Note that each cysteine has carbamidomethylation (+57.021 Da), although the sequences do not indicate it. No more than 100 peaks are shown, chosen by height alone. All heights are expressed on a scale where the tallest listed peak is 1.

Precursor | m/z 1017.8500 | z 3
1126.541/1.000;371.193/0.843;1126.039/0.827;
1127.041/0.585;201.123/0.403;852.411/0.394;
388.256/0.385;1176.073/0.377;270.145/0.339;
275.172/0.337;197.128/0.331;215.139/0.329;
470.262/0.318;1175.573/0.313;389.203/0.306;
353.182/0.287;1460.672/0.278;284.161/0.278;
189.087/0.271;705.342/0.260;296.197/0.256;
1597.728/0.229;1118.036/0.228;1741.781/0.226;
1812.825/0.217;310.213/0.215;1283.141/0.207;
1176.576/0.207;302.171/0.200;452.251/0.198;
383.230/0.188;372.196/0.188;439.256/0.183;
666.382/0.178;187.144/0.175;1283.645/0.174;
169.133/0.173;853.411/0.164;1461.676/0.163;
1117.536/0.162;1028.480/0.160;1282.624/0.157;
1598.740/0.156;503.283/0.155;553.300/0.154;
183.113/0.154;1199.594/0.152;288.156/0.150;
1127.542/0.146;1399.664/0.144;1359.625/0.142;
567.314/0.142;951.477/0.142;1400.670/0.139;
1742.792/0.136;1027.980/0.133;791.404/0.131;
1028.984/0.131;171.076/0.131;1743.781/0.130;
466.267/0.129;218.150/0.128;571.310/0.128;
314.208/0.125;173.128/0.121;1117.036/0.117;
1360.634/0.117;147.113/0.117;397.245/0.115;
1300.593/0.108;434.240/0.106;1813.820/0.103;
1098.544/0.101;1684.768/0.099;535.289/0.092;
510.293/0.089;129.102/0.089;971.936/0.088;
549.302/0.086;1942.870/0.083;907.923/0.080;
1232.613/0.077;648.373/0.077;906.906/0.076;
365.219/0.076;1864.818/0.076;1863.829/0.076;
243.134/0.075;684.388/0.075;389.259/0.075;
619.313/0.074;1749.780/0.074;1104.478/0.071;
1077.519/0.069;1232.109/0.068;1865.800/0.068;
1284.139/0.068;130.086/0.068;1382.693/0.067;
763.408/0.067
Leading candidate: STVTVTIVPVLEAGSHTCTFVFSDDLGAK
Estimated confidence: confident
Modifications: only the fixed ones
Molecular formula: C135H215N33O45S
Theoretical neutral mass: 3050.5271 Da
Mass error: +0.4 ppm
Backbone bonds with an ion: 24 of 28
Measured neutral mass: 3050.528 Da
Annotated peaks: 129.10 (y1-H2O), 130.09 (y1-NH3), 147.11 (y1), 169.13 (internal VP-CO), 171.08 (b2-H2O), 187.14 (internal TI-CO), 189.09 (b2), 197.13 (internal VP), 201.12 (y2-NH3), 215.14 (internal TI), 218.15 (y2), 243.13 (internal LE), 270.15 (b3-H2O), 275.17 (y3), 284.16 (internal TVT-H2O), 288.16 (b3), 296.20 (internal VPV), 302.17 (internal TVT), 310.21 (internal IVP), 314.21 (internal VTI), 371.19 (b4-H2O), 372.20 (b4-H2O isotope), 388.26 (y4), 389.20 (b4), 389.26 (y4 isotope), 439.26 (internal PVLE), 470.26 (b5-H2O), 503.28 (y5), 510.29 (internal PVLEA), 567.31 (internal PVLEAG), 571.31 (b6-H2O), 684.39 (b7-H2O), 705.34 (y7), 852.41 (y8), 853.41 (y8 isotope), 951.48 (y9), 1027.98 (y19++), 1028.48 (y19++ isotope), 1028.98 (y19++ 2nd isotope), 1077.52 (y20++), 1098.54 (y10), 1117.04 (y21-H2O++), 1117.54 (y21-H2O++ isotope), 1118.04 (y21-H2O++ 2nd isotope), 1126.04 (y21++), 1126.54 (y21++ isotope), 1127.04 (y21++ 2nd isotope), 1127.54 (y21++ 3rd isotope), 1175.57 (y22++), 1176.07 (y22++ isotope), 1176.58 (y22++ 2nd isotope), 1199.59 (y11), 1232.11 (y23++), 1232.61 (y23++ isotope), 1359.63 (y12), 1360.63 (y12 isotope), 1382.69 (y26++), 1460.67 (y13), 1461.68 (y13 isotope), 1597.73 (y14), 1598.74 (y14 isotope), 1684.77 (y15), 1741.78 (y16), 1742.79 (y16 isotope), 1743.78 (y16 2nd isotope), 1812.83 (y17), 1813.82 (y17 isotope)

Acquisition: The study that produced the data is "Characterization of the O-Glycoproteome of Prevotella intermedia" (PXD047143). Biological source: Prevotella intermedia ATCC 25611 = DSM 20706. Conditions of this sample: strain: ATCC 25611. Digestion enzyme: trypsin. Note that the instrument was Orbitrap Fusion Lumos.